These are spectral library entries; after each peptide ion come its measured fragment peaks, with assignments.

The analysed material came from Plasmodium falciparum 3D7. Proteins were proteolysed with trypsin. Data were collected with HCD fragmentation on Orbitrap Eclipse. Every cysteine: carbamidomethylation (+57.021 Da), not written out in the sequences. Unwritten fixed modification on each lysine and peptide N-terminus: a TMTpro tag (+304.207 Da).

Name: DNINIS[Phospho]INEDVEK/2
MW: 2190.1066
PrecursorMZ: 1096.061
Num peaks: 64
110.071 11
120.081 7
136.076 19
181.582 85
181.589 39
200.140 5
230.170 51
232.177 15
233.180 19
241.081 8
248.194 14
250.200 6
297.155 8
305.215 72 cleaved tag
322.241 7
323.225 6
348.257 8
388.289 42
418.299 7
419.259 16
420.242 56 b1
451.321 100 y1
489.264 5
494.310 9
506.291 18 a2
532.344 6
534.285 63 b2
538.351 7
556.393 5
557.301 7
562.352 6 y2-H2O
565.364 7
567.794 5
580.363 43 y2
619.374 43 a3
629.362 6 b3-H2O
647.369 36 b3
679.432 33 y3
710.411 6
733.416 9 a4
761.413 63 b4
788.453 5
794.460 13 y4
846.502 10 a5
874.495 27 b5
923.500 11 y5
943.519 26 b6-H3PO4
1028.606 10
1037.544 18 y6
1047.072 17 precursor-H3PO4²⁺
1056.599 9 b7-H3PO4
1080.593 5
1120.034 5
1147.026 6
1150.627 9 y7
1170.645 9 b8-H3PO4
1219.647 16 y8-H3PO4
1332.730 7 y9-H3PO4
1333.736 9 y9-H3PO4 isotope
1414.713 11 b10-H3PO4
1447.771 7
1578.670 6
1673.904 5 y12-H3PO4
1932.999 10
Est. probability: 0.99

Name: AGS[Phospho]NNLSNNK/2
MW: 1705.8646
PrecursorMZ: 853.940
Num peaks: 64
173.149 6
179.169 7
181.583 30
230.170 59
232.177 13
233.180 20
305.214 76 cleaved tag
348.257 25 a1
376.252 65 b1
388.288 40
433.273 24 b2
451.320 56 y1
502.295 30 b3-H3PO4
520.306 6
565.364 38 y2
616.338 19 b4-H3PO4
634.349 7
662.380 7 y3-NH3
679.406 35 y3
702.386 9
730.381 45 b5-H3PO4
748.391 16
749.414 7 y4-NH3
766.439 57 y4
795.946 12
796.440 27
804.952 100 precursor-H3PO4²⁺
813.957 46
815.470 28
828.359 7 b5
843.465 29 b6-H3PO4
861.475 15
879.523 18 y5
912.487 7
930.497 18 b7-H3PO4
993.564 13 y6
1044.539 18 b8-H3PO4
1090.582 6 y7-NH3
1107.609 8 y7
1158.583 15 b9-H3PO4
1159.573 16
1176.599 19
1233.650 23 y9-H3PO4
1304.687 10
1379.729 9
1419.736 8
1429.746 8
1430.739 18
1431.734 23
1434.746 13
1435.749 14
1436.752 18
1446.766 10
1447.760 38
1448.757 47
1451.767 30
1452.770 34
1453.773 41
1465.769 13
1466.769 15
1469.778 9
1470.782 10
1471.785 11
1472.784 12
Est. probability: 0.99

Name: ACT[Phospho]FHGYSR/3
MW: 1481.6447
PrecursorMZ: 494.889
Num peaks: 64
110.071 73 imm. H
120.069 3
120.081 15 imm. F
136.076 4 imm. Y
146.096 3
151.096 3
153.066 4
158.092 7 y1-NH3
158.097 3
175.119 15 y1
181.581 4
186.091 7
193.097 7 GY-CO internal
195.087 7 HG internal
203.118 4
207.643 10
221.092 4 GY internal
221.640 3
230.170 4
245.124 11 y2-NH3
262.151 6 y2
264.659 4
272.139 13
285.134 4 FH internal
305.215 19 cleaved tag
310.151 27 y5²⁺
324.196 39
340.141 5
348.257 10 a1
358.151 4 HGY internal
366.167 5
376.252 44 b1
393.278 4
406.722 3
414.279 4
425.214 9 y3
431.894 12
435.233 3
442.274 7
445.273 11
447.199 4
451.321 4
459.715 5
462.300 3
464.226 4 y4-H2O
465.209 4 y4-NH3
482.236 100 y4
502.295 3
508.288 3 a2
528.311 5
536.283 7 b2
602.268 4 y5-NH3
619.295 36 y5
619.322 8 b3-H3PO4
629.280 3
637.330 3
647.384 16
675.379 17
738.393 4
766.365 7 y6
849.401 8 y7-H3PO4
918.422 29
989.459 3
1009.432 5 y8-H3PO4
Est. probability: 0.99

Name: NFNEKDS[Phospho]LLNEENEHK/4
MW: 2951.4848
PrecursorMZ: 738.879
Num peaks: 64
110.071 38 imm. H
120.081 7 imm. F
179.170 5
181.583 48
216.098 5 NE-CO internal
221.103 5
226.082 10 NE-H2O internal
230.170 26
232.177 7
233.180 8
244.093 9 NE internal
248.193 5
294.693 37 y2²⁺
305.214 43 cleaved tag
313.106 5
388.288 36
416.236 9 y4²⁺
419.257 25 b1
434.259 5
451.320 100 y1
461.306 6
480.757 7 y5²⁺
504.619 6
504.957 8
562.358 10
566.326 13 b2
575.857 6
576.354 13
576.858 14
588.379 47 y2
602.302 7 y7²⁺
621.362 12 b5²⁺
678.873 16 b6²⁺
681.355 12
690.874 6
690.916 5
699.414 5 y3-H2O
710.381 10
713.384 9 b7-H3PO4²⁺
713.883 18
714.636 8
715.135 13
717.423 10 y3
719.135 9
719.386 6
722.891 6
756.432 8
770.426 20
779.433 9
806.423 7
809.413 7 b4
826.970 8
827.468 11
831.466 7 y4
832.465 8
875.477 9
883.987 8
899.132 11
928.410 5
960.508 7 y5
1070.555 5
1135.065 5
1204.593 9
1317.703 7
Est. probability: 0.99

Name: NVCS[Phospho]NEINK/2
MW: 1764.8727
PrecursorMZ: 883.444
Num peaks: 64
110.071 8
173.150 7
178.166 6
181.580 12
181.587 29
230.170 46
232.177 15
305.215 52 cleaved tag
322.241 6
382.136 6
388.288 31
391.263 14 a1
419.258 100 b1
451.321 55 y1
490.332 31 a2
518.326 59 b2
548.336 7 y2-NH3
552.368 9
565.363 58 y2
650.362 11 a3
678.357 27 b3
678.448 25 y3
747.379 17 b4-H3PO4
788.951 24
807.491 9 y4
825.452 8
825.945 13
834.456 58 precursor-H3PO4²⁺
843.461 50
861.422 12 b5-H3PO4
879.433 9
899.455 13
921.533 14 y5
980.481 7
990.463 25 b6-H3PO4
990.554 12 y6-H3PO4
1008.474 16
1012.539 7
1059.575 16
1103.547 11 b7-H3PO4
1121.560 8
1126.581 8
1150.585 15 y7-H3PO4
1168.595 7
1217.589 9 b8-H3PO4
1235.602 12
1404.754 6
1416.759 9
1417.757 12
1419.768 9
1421.776 10
1422.775 20
1490.745 7
1495.766 7
1496.751 6
1506.767 9
1507.767 14
1508.766 17
1512.782 18
1513.782 29
1525.778 8
1526.779 11
1530.794 10
1531.794 15
Est. probability: 0.99

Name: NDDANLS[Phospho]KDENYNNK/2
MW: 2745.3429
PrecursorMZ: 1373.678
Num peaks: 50
113.674 4
114.231 3
117.358 4
122.297 3
139.798 4
141.027 5
171.963 4
175.157 6
175.634 4
179.170 14
181.582 100
181.588 54
230.170 69
232.177 16
234.184 15
305.215 64 cleaved tag
312.102 6
340.538 5
388.288 36
411.688 5
419.258 24 b1
451.321 34 y1
534.285 33 b2
565.364 30 y2
620.263 5
635.571 6
649.312 67 b3
662.382 7 y3-NH3
679.406 21 y3
682.547 5
720.347 16 b4
806.397 10 a5
834.393 43 b5
842.471 11 y4
947.479 6 b6
956.516 11 y5
1016.500 10 b7-H3PO4
1050.536 7
1069.544 6
1085.557 12 y6
1091.995 6
1117.684 6
1183.557 6 y7-NH3
1272.149 6
1276.729 13
1364.680 7 precursor-H2O²⁺
1563.827 8 b9-H3PO4
1762.945 6
1900.893 9
1935.298 7
Est. probability: 0.99